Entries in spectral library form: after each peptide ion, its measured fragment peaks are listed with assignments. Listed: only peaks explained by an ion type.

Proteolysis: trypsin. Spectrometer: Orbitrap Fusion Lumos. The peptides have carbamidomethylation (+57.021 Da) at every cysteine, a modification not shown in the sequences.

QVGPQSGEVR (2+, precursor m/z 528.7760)
• 101.071,58 a1
• 127.086,67 internal GP-28
• 155.081,60 internal GP
• 175.119,117 y1
• 187.071,35 internal GE
• 200.139,270 a2
• 210.123,79 b2-18
• 211.107,49 b2-17
• 226.118,56 internal PQ
• 228.134,72 b2
• 267.145,25 b3-18
• 274.186,159 y2
• 283.140,50 internal GPQ
• 382.206,35 b4
• 406.207,35 y8-18^2
• 460.250,149 y4
• 547.282,362 y5
• 658.312,137 y6-17
• 675.341,144 y6
• 755.367,91 y7-17
• 765.349,49 b8-18
• 772.392,429 y7
• 812.391,66 y8-17
• 829.414,999 y8
• 864.419,24 b9-18
P(correct): 99%

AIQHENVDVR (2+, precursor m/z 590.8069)
• 101.071,115 imm Q
• 110.071,92 imm H
• 157.133,231 a2
• 158.093,40 y1-17
• 175.119,246 y1
• 185.128,46 b2
• 249.096,85 internal HE-18
• 267.108,40 internal HE
• 274.187,999 y2
• 313.186,46 b3
• 389.213,34 y3
• 422.249,47 a4
• 450.244,46 b4
• 489.738,124 y8-18^2
• 579.286,51 b5
• 582.293,47 parent-17^2
• 602.323,152 y5
• 693.326,42 b6
• 731.365,269 y6
• 868.424,667 y7
• 979.459,306 y8-17
• 996.480,164 y8
P(correct): 99%

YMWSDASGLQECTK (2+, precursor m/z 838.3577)
• 129.102,41 y1-18
• 136.076,207 imm Y
• 147.112,41 y1
• 159.091,999 imm W
• 248.160,69 y2
• 258.108,53 internal QE
• 267.116,634 a2
• 290.132,79 internal MW-28
• 295.111,175 b2
• 318.125,55 internal MW
• 371.134,48 internal WSD-18
• 389.145,74 internal WSD
• 408.190,243 y3
• 418.140,35 internal QEC
• 481.189,47 b3
• 519.220,59 y4-18
• 537.233,236 y4
• 568.222,45 b4
• 647.277,62 y5-18
• 648.263,108 y5-17
• 665.290,235 y5
• 778.370,62 y6
• 835.394,378 y7
• 922.426,469 y8
• 993.462,293 y9
• 1108.496,288 y10
• 1177.514,58 y11-18
• 1195.521,525 y11
• 1381.599,232 y12
P(correct): 99%

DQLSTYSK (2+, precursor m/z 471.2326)
• 129.102,163 y1-18
• 130.086,80 y1-17
• 136.076,175 imm Y
• 147.112,173 y1
• 201.123,46 internal LS
• 216.098,73 a2
• 216.134,119 y2-18
• 226.082,206 b2-18
• 227.066,323 b2-17
• 234.145,519 y2
• 244.092,814 b2
• 334.139,90 internal STY-18
• 352.150,48 internal STY
• 357.177,40 b3
• 397.208,417 y3
• 404.712,66 y7-18^2
• 439.181,39 internal STYS
• 480.243,41 y4-18
• 498.256,279 y4
• 567.279,65 y5-18
• 585.286,999 y5
• 680.356,103 y6-18
• 698.370,982 y6
• 809.398,160 y7-17
P(correct): 99%